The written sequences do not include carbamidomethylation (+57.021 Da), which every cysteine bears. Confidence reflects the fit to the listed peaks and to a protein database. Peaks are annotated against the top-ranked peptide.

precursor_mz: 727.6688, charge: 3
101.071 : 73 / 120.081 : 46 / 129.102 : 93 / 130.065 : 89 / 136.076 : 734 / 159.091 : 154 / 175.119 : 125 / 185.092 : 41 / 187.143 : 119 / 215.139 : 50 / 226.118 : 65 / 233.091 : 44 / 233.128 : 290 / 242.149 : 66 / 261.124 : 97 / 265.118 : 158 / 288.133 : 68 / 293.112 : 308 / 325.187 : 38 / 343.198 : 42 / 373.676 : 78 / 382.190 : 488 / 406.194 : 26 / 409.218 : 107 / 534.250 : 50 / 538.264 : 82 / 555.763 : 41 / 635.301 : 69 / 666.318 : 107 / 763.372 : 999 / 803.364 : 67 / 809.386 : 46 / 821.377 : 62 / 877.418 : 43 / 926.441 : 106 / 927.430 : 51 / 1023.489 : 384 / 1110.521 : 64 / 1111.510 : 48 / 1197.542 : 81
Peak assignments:
101.071 → imm. Q
136.076 → imm. Y
159.091 → imm. W
175.119 → y1
185.092 → internal-SP
226.118 → internal-PQ
242.149 → internal-IQ
261.124 → y4-NH3++
265.118 → a2
288.133 → internal-TW
293.112 → b2
325.187 → internal-IQT-H2O
343.198 → internal-IQT
373.676 → y6-NH3++
382.190 → y6++
406.194 → b3
409.218 → y3
534.250 → b4
538.264 → y4
555.763 → y9++
635.301 → b5
666.318 → y5
763.372 → y6
803.364 → b6-H2O
821.377 → b6
926.441 → y7
1023.489 → y8
1110.521 → y9
1197.542 → y10
Sequence: YEIQTWYSSPYPQEYAR
Match probability: 0.99
Modifications: none; Formula: C102H137N23O31; Precursor mass error: -0.2 ppm; Cleavages seen: 14 of 16; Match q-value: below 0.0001; Residues the ladder does not order: Y1-E2, Y15-A16

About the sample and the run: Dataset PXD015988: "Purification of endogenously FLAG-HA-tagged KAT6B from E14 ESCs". The sample analysed here came from Mus musculus. Nuclear extract, anti-FLAG bead pull-down, 3xFLAG peptide elution, SDS-PAGE, in-gel trypsin digestion, StageTip cleanup; nanoLC on 50 cm EASY-Spray column, Orbitrap Fusion Lumos DDA with HCD and ion trap MS2. The digesting enzyme was trypsin. Instrument: Orbitrap Fusion Lumos, HCD.